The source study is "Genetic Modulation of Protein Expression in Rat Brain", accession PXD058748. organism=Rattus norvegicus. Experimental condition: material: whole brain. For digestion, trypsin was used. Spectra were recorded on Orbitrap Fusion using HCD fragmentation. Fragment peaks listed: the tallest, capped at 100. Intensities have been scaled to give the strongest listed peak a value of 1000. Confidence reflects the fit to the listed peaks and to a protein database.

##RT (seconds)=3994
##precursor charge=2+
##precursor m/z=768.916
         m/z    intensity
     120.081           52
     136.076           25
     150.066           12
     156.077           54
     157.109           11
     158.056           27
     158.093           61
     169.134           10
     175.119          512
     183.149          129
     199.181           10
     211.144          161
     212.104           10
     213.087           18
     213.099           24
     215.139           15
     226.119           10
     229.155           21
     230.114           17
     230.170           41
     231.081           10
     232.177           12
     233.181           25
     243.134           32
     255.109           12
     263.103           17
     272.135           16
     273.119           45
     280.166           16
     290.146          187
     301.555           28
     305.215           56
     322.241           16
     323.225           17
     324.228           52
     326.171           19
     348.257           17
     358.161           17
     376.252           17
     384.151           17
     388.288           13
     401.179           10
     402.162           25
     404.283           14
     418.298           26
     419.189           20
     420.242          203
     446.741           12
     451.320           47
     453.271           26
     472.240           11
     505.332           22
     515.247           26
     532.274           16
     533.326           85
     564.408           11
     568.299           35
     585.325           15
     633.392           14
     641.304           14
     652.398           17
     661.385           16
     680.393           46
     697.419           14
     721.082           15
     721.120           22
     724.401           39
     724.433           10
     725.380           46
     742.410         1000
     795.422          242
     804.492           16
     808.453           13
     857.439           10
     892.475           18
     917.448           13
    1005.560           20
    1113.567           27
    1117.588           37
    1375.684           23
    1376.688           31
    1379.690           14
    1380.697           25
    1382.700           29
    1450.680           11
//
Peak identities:
175.119	y1
290.146	y2
419.189	y3
532.274	y4
742.410	y6
857.439	y7
1117.588	y9
420.242	b1
533.326	b2
680.393	b3
795.422	b4
892.475	b5
1005.560	b6
157.109	y1-H2O
158.093	y1-NH3
272.135	y2-H2O
273.119	y2-NH3
401.179	y3-H2O
402.162	y3-NH3
515.247	y4-NH3
724.401	y6-H2O
725.380	y6-NH3
505.332	a2
652.398	a3
183.149	internal-PI-CO
211.144	internal-PI
213.087	internal-DP
215.139	internal-IE-CO
243.134	internal-IE
263.103	internal-FD
324.228	internal-PII
326.171	internal-DPI
358.161	internal-IED
453.271	internal-PIIE
568.299	internal-PIIED
120.081	Imm-F
305.215	whole tag
ID: [+304.2071]-DLFDPIIEDR, near certain, 99%
PTMs: a TMTpro tag on the N-terminus; Formula: C63[13C]7H110N14[15N]2O22; Species: Rattus norvegicus; Stretches of unproven order: none